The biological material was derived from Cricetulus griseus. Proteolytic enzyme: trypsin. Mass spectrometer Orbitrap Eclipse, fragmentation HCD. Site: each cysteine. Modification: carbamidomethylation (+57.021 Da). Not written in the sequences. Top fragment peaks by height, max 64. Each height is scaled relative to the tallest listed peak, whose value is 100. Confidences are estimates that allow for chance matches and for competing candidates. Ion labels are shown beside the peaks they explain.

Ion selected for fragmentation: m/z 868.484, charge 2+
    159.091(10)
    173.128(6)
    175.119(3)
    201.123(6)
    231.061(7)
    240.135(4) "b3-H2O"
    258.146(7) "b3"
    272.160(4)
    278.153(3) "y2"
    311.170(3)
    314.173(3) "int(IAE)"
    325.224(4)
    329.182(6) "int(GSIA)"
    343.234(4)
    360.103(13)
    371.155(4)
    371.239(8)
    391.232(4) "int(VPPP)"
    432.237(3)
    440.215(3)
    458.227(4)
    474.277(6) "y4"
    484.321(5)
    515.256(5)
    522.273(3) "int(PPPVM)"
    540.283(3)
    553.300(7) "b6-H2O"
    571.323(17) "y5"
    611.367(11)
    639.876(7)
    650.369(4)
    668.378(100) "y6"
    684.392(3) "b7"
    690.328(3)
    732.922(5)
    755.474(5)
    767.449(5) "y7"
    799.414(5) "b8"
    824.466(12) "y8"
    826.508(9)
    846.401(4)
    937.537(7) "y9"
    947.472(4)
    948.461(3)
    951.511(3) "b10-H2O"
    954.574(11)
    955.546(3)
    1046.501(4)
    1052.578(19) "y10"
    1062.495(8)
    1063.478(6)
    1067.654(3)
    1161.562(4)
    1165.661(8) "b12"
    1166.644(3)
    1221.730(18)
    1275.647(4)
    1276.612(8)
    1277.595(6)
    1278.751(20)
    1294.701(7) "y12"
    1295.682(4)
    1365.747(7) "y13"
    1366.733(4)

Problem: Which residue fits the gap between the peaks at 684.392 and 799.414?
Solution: The gap amounts to 115.022; the matching residue is aspartate (D) at residue mass 115.027.

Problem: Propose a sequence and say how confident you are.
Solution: LGSIAEIDLGVPPPVMK 0.99
Further peaks fit a co-eluting peptide: SLAWGPGLQATAVLPVR (2+), giving y1 175.119 | b2 201.123 | b3 272.160 | y3 371.239 | y4 484.321 | b5 515.256 | y7 755.474 | y8 826.508 | y9 954.574 | y10 1067.654 | y12 1221.730 | y13 1278.751